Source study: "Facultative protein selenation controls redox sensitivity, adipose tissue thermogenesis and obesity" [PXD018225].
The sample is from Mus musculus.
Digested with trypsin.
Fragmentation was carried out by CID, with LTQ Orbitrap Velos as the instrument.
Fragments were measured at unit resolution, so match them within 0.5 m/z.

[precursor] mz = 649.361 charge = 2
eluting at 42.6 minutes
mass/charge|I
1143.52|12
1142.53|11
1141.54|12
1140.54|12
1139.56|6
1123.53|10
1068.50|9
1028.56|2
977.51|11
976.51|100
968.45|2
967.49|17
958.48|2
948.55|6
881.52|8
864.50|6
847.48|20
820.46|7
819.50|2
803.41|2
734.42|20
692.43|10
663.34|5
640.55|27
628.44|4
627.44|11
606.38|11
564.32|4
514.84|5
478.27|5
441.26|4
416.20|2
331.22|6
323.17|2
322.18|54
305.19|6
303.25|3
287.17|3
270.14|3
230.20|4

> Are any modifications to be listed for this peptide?
Yes, it carries a TMT 6/10/11-plex tag on the N-terminus.

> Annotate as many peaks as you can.
322.18 (y2), 564.32 (y4), 692.43 (y6), 820.46 (y7), 967.49 (y8), 331.22 (b1), 478.27 (b2), 606.38 (b3), 663.34 (b4), 734.42 (b5), 847.48 (b6), 976.51 (b7), 1123.53 (b8), 305.19 (y2-NH3), 803.41 (y7-NH3), 958.48 (b7-H2O), 303.25 (a1), 819.50 (a6), 948.55 (a7), 640.55 (parent-H2O 2+), 968.45 (y8 isotope), 977.51 (b7 isotope)

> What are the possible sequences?
* [TMT6plex]-TFQGALEFR, probability 99%

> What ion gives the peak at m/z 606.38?
m/z: 606.38 | Ion: b3 | Description: the first 3 residues (TFQ), charge 1+